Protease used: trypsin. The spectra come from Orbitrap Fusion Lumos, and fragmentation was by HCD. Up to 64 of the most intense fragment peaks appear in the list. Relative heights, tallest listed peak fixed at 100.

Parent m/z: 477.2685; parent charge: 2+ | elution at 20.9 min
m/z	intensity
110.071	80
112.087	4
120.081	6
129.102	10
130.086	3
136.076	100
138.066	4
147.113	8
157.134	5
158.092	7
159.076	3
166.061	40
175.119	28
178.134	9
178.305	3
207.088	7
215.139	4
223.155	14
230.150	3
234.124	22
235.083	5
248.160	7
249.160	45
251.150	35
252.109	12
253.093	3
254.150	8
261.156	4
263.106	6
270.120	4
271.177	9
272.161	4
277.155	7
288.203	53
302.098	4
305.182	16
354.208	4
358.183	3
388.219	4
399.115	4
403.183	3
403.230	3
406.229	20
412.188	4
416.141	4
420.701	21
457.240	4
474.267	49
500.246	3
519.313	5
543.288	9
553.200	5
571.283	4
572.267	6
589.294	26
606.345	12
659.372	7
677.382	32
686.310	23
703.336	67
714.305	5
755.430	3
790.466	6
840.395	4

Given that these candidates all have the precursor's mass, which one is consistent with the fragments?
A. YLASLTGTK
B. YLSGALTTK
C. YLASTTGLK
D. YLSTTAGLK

Choice A, YLASLTGTK. How many b and y ions does each candidate match? 9 for A, 5 for B, 6 for C and 4 for D.

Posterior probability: 99%
Explained peaks: y1-H2O = 129.102 | y1-NH3 = 130.086 | imm Y = 136.076 | y1 = 147.113 | y2-H2O = 230.150 | y2 = 248.160 | a2 = 249.160 | int. LAS-H2O = 254.150 | int. LAS = 272.161 | b2 = 277.155 | y3 = 305.182 | y4-H2O = 388.219 | y4 = 406.229 | y5 = 519.313 | y6 = 606.345 | y7-H2O = 659.372 | y7 = 677.382 | y8 = 790.466